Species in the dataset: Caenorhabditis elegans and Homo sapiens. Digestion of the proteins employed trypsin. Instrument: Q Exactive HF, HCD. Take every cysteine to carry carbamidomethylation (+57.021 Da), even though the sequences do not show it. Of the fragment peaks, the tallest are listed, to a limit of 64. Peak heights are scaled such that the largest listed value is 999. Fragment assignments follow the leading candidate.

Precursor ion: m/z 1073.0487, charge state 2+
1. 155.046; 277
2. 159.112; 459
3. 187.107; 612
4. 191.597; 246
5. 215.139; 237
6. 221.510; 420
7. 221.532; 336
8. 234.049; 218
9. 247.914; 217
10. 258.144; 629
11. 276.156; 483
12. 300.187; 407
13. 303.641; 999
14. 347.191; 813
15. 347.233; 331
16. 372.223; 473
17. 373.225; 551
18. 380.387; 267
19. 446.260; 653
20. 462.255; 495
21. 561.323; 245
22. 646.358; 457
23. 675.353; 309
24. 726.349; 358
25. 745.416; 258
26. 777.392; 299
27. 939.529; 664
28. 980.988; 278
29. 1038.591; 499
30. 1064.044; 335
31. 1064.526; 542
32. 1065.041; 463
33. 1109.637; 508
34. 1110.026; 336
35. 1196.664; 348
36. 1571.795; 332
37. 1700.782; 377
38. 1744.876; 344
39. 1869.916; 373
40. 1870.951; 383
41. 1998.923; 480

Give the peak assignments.
276.156 -> y2 +EK; 347.191 -> y3 +A; 446.260 -> y4 +V; 1744.876 -> y16; 187.107 -> b2 +SV; 300.187 -> b3 +L; 939.529 -> b9; 1038.591 -> b10 +V; 1109.637 -> b11 +A; 1196.664 -> b12 +S; 1571.795 -> b15 +CNT; 1869.916 -> b18 +QVA; 258.144 -> y2-H2O; 777.392 -> b15-H2O++; 159.112 -> a2; 1064.044 -> parent-H2O++; 1064.526 -> parent-NH3++; 215.139 -> internal LT

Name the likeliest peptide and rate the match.
SVLTPLRGDVASCNTQVAEK
Confidence: near certain